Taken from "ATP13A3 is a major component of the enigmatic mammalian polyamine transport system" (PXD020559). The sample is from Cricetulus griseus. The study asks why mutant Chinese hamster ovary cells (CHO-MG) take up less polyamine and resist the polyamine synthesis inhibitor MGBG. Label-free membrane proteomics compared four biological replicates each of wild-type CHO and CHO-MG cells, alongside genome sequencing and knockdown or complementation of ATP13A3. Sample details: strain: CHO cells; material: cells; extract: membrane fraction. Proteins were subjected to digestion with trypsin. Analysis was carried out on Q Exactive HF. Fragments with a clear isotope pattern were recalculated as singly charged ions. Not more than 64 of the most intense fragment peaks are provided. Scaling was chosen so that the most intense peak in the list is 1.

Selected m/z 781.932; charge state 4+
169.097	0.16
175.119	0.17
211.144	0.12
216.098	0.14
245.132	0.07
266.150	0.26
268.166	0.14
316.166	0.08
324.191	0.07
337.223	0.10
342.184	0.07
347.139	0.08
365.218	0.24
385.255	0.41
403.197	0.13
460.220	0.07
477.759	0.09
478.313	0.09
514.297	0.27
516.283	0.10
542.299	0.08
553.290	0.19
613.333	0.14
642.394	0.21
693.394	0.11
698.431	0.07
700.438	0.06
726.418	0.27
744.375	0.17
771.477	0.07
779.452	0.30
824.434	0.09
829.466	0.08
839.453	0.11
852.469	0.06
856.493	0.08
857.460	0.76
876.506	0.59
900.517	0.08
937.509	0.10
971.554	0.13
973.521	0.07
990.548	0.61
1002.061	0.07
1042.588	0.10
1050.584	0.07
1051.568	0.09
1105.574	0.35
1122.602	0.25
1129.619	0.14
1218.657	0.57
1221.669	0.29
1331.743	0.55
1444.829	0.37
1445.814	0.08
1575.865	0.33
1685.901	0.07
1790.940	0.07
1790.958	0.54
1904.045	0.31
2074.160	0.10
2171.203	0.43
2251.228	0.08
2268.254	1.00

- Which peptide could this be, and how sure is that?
  LPAFSPLMPPAVISQMLLLDNPHKEPLR
Reliability: 99%
Alternative assignments: none in contention

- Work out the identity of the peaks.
  y1: 175.119
y3: 385.255
y4: 514.297
y5: 642.394
y6: 779.452
y7: 876.506
y8: 990.548
y9: 1105.574
y9++: 553.290
y10: 1218.657
y11: 1331.743
y12: 1444.829
y13: 1575.865
y14++: 852.469
y15: 1790.958
y16: 1904.045
y17++: 1002.061
y18: 2074.160
y19: 2171.203
y20: 2268.254
b2: 211.144
b5: 516.283
b6: 613.333
b7: 726.418
b8: 857.460
b10: 1051.568
b11: 1122.602
b12: 1221.669
y8-NH3: 973.521
y14-H2O: 1685.901
y20-NH3: 2251.228
b8-H2O: 839.453
a8: 829.466
internal PA: 169.097
internal SQ: 216.098
internal LM: 245.132
internal PPA: 266.150
internal PAV: 268.166
internal PAF: 316.166
internal PLM: 342.184
internal SQM: 347.139
internal PPAV: 365.218
internal PAFS: 403.197
internal ISQM: 460.220

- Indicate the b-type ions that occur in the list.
  b2, b5, b6, b7, b8, b10, b11 and b12.